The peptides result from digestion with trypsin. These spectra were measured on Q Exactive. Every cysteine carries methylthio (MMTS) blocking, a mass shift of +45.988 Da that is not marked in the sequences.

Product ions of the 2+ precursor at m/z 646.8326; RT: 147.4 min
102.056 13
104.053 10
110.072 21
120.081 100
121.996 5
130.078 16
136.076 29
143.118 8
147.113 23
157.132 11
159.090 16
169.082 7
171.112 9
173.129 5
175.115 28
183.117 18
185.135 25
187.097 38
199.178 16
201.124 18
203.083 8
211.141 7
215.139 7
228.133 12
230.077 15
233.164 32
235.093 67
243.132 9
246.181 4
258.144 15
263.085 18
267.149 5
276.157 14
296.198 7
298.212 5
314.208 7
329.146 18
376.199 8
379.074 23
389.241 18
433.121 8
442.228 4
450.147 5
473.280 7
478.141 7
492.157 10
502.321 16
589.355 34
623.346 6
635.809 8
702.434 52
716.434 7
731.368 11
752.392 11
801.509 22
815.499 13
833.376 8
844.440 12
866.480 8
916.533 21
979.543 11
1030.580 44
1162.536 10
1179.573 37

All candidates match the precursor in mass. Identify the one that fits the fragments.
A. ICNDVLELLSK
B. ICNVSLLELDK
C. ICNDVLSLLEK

Selected: C, ICNDVLSLLEK.

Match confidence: 0.99
Explained peaks: [(235.093, "a_2"), (702.434, "y_6"), (1030.580, "y_9"), (1179.573, "y_10"), (589.355, "y_5"), (379.074, "int CND"), (147.113, "y_1"), (801.509, "y_7"), (916.533, "y_8"), (263.085, "b_2"), (389.241, "y_3"), (329.146, "int NDV"), (502.321, "y_4"), (258.144, "y_2-H2O"), (276.157, "y_2"), (102.056, "Imm-E"), (1162.536, "y_10-NH3"), (492.157, "b_4"), (478.141, "int CNDV"), (314.208, "int LSL"), (296.198, "int LSL-H2O"), (442.228, "int NDVL")]